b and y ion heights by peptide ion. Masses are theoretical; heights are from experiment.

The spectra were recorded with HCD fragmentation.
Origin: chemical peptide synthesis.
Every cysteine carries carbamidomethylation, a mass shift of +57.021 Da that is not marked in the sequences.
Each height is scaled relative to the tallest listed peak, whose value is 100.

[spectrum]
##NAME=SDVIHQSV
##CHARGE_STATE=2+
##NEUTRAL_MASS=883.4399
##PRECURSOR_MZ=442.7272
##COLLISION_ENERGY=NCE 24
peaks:
118.086 [18] <y1>
203.066 [78] <b2>
205.118 [13] <y2>
302.135 [35] <b3>
333.177 [12] <y3>
340.672 [4] <b6++>
341.698 [21] <y6++>
384.188 [12] <b7++>
399.211 [2] <y7++>
415.219 [4] <b4>
470.236 [49] <y4>
552.278 [7] <b5>
583.320 [81] <y5>
680.336 [18] <b6>
682.388 [100] <y6>
767.368 [32] <b7>
797.415 [19] <y7>

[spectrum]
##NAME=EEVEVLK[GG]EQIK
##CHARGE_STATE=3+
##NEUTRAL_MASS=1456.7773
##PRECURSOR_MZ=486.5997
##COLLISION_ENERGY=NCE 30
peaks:
147.113 [55] <y1>
259.092 [23] <b2>
260.197 [24] <y2>
358.161 [10] <b3>
380.222 [56] <y5++>
388.255 [20] <y3>
436.764 [100] <y6++>
486.298 [86] <y7++>
487.203 [10] <b4>
517.298 [100] <y4>
550.819 [20] <y8++>
586.272 [7] <b5>
600.353 [14] <y9++>
664.875 [2] <y10++>
759.436 [92] <y5>
872.520 [53] <y6>
971.588 [17] <y7>
1100.631 [6] <y8>

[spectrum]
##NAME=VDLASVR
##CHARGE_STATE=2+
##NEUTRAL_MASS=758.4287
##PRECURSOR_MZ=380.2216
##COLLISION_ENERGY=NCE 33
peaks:
175.119 [59] <y1>
215.103 [27] <b2>
274.187 [6] <y2>
361.219 [32] <y3>
432.257 [76] <y4>
545.341 [100] <y5>
660.367 [100] <y6>

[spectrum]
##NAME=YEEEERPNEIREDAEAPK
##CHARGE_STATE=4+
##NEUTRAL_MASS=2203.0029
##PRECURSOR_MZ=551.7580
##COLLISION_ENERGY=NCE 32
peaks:
147.113 [4] <y1>
244.166 [29] <y2>
293.113 [19] <b2>
315.203 [9] <y3>
422.156 [2] <b3>
508.930 [3] <y13+++>
514.772 [18] <y9++>
515.282 [13] <y5>
551.945 [14] <y14+++>
594.959 [14] <y15+++>
637.973 [100] <y16+++>
680.987 [68] <y17+++>
684.841 [5] <y12++>
762.892 [1] <y13++>
945.411 [2] <b15++>